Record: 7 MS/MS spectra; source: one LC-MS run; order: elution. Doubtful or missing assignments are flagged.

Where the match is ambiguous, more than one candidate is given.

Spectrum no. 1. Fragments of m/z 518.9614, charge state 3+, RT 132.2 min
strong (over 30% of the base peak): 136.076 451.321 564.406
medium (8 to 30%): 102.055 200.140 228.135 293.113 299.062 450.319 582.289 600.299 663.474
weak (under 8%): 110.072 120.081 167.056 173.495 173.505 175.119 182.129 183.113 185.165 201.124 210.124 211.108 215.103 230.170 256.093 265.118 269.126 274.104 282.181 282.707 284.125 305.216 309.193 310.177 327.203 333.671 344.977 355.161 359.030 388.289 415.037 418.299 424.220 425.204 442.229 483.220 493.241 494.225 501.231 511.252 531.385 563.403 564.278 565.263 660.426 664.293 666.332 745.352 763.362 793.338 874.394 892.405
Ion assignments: 102.055 immonium E, 136.076 immonium Y, 200.140 a2, 210.124 b2-H2O, 211.108 b2-NH3, 215.103 internal VD, 228.135 b2, 256.093 internal DSA-H2O, 265.118 internal YE-CO, 274.104 internal DSA, 282.707 y2++, 293.113 internal YE, 305.216 whole tag, 309.193 b3-H2O, 310.177 b3-NH3, 327.203 b3, 424.220 b4-H2O, 425.204 b4-NH3, 442.229 b4, 451.321 y1, 511.252 b5-H2O, 564.406 y2, 582.289 b6-H2O, 600.299 b6, 663.474 y3, 745.352 b7-H2O, 763.362 b7, 874.394 b8-H2O, 892.405 b8
Sequence: QVVDSAYEVIK(+304.21) (0.99)
Calculated mass: 1553.8626 Da

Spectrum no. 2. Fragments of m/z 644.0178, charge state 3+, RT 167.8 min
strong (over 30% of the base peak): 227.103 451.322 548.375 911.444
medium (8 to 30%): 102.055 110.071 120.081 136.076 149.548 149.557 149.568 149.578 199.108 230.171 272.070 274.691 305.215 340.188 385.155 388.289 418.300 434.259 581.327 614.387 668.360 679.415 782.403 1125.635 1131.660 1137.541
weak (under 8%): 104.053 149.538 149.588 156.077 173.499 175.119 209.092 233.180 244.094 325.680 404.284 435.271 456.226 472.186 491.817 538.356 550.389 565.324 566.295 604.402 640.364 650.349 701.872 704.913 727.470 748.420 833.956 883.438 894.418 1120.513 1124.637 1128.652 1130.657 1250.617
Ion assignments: 102.055 immonium E, 104.053 immonium M, 120.081 immonium F, 199.108 internal EP-CO, 209.092 internal EP-H2O, 227.103 internal EP, 244.094 internal NE, 274.691 y2++, 305.215 whole tag, 340.188 internal PEL, 434.259 b1, 451.322 y1, 548.375 y2, 581.327 b2, 640.364 a3, 650.349 b3-H2O, 668.360 b3, 679.415 y3, 782.403 b4, 894.418 b5-NH3, 911.444 b5, 1120.513 b7-NH3, 1137.541 b7, 1250.617 b8
Sequence: (+304.21)-EFSNEPELMPK(+304.21) selected as M+1 (0.99)
Calculated mass: 1928.0210 Da

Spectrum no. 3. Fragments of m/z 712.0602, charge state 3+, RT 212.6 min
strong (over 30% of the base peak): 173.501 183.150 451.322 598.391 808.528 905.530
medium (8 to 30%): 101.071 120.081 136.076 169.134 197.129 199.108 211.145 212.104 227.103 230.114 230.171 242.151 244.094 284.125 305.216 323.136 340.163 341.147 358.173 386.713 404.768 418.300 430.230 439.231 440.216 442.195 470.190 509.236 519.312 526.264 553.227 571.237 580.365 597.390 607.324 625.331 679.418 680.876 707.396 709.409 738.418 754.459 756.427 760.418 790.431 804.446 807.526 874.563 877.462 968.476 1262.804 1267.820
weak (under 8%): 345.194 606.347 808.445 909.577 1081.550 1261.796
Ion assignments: 101.071 a1, 120.081 immonium F, 183.150 internal LP-CO, 199.108 internal TP, 211.145 internal LP, 212.104 b2-H2O, 227.103 internal PE, 230.114 b2, 244.094 internal EGG, 284.125 internal PEG, 305.216 whole tag, 340.163 b3-H2O, 341.147 b3-NH3, 358.173 b3, 404.768 y4++, 439.231 b4-H2O, 440.216 b4-NH3, 451.322 y1, 470.190 internal PEGGE, 526.264 b5-H2O, 571.237 internal PEGGET, 598.391 y2, 625.331 b6-H2O, 680.876 y10-H2O++, 738.418 b7-H2O, 756.427 b7, 808.528 y4, 909.577 y5
Sequence: QTQVSVLPEGGETPLFK(+304.21) (0.90)
Calculated mass: 2133.1642 Da

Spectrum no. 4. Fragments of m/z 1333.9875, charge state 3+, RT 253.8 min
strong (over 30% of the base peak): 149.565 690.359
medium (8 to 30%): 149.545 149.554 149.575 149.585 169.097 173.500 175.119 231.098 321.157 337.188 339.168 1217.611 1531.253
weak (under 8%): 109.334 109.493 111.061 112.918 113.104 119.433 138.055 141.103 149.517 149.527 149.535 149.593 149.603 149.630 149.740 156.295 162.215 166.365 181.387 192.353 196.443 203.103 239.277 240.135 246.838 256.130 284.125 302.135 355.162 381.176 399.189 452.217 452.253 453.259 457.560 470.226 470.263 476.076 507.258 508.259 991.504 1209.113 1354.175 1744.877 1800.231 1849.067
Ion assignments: 141.103 internal AP-CO, 169.097 internal AP, 175.119 y1, 203.103 a2, 231.098 b2, 240.135 internal APA, 256.130 internal PAS, 284.125 b3-H2O, 302.135 b3, 337.188 internal APAP, 355.162 internal PQE, 381.176 b4-H2O, 399.189 b4, 452.217 b5-H2O, 470.226 b5, 470.263 internal PASTI, 690.359 y6, 1217.611 y23++, 1354.175 y25++, 1531.253 y28++
Sequence: TEAPAPASTIPQESWPGPTTPSPTSRPPWAVDPAFAER (0.60)

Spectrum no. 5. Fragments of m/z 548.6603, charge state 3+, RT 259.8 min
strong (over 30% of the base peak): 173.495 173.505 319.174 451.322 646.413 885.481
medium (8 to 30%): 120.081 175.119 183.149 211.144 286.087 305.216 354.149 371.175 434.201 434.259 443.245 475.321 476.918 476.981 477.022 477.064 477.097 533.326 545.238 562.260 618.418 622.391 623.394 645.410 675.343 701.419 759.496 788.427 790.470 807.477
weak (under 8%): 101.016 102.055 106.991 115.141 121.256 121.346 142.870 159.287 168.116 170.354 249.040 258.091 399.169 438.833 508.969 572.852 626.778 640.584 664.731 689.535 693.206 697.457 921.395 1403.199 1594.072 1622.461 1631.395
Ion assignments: 102.055 immonium E, 175.119 y1, 305.216 whole tag, 319.174 y3, 434.201 y4, 434.259 b1, 443.245 y8++, 545.238 y5-NH3, 562.260 y5, 618.418 a3, 646.413 b3, 675.343 y6, 759.496 b4, 788.427 y7, 885.481 y8
Sequence: (+304.21)-ELVIPLIQN(+0.98)GSR (0.98)
Calculated mass: 1642.9579 Da

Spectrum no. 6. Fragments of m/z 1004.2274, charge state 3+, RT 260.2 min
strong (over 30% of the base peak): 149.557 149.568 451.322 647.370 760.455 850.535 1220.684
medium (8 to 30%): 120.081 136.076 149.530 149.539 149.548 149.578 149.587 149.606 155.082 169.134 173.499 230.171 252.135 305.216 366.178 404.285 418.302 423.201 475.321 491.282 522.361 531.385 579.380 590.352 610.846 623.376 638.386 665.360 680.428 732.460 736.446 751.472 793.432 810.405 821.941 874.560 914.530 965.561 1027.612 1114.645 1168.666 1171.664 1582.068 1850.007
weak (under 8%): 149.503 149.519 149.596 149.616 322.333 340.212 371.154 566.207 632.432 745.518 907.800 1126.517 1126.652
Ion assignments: 155.082 internal PG, 252.135 internal GPP, 305.216 whole tag, 366.178 internal PPGN, 371.154 internal PGTN(+0.98), 423.201 internal PGNPG, 451.322 y1, 491.282 b2, 522.361 y2, 579.380 y3, 590.352 b3, 610.846 y10++, 647.370 b4, 680.428 y4, 732.460 a5, 760.455 b5, 793.432 y14++, 821.941 y15++, 850.535 y6, 914.530 b7, 965.561 y7, 1027.612 b8, 1114.645 b9, 1171.664 b10, 1220.684 y10
Sequence: (+304.21)-GEVGLPGLSGPVGPPGNPGTN(+0.98)GLTGAK(+304.21) selected as M+1 (0.90)
Calculated mass: 3008.6428 Da

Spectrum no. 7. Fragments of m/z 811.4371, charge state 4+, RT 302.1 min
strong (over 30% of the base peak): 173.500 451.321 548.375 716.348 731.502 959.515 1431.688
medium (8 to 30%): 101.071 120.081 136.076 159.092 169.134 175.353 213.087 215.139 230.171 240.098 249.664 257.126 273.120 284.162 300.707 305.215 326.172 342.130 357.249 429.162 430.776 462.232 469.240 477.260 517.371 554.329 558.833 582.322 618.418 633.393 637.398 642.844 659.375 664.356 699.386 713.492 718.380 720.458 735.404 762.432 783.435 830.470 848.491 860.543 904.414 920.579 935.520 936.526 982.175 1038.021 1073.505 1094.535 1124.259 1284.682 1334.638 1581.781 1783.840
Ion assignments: 101.071 immonium Q, 136.076 immonium Y, 284.162 internal PVS, 305.215 whole tag, 326.172 internal N(+0.98)LP, 462.232 y4, 517.371 b2, 618.418 b3, 713.492 b4-H2O, 716.348 y13++, 731.502 b4, 860.543 b5, 904.414 y8, 1334.638 y12, 1431.688 y13
Sequence: (+304.21)-VITLEQQLPVSAN(+0.98)LPPGYLNVNDAESR (0.70); alternatively (+304.21)-VITLEQQLPVSANLPPGYLNVNDAESR selected as M+1 (0.15)

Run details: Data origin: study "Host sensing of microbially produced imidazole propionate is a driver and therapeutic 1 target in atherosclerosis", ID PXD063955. Organism: Mus musculus. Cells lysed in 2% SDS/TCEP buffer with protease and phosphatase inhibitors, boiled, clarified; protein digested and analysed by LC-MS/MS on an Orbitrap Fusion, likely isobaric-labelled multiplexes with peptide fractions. Cleaved with trypsin. Fragment spectra were generated by HCD and measured on Orbitrap Fusion.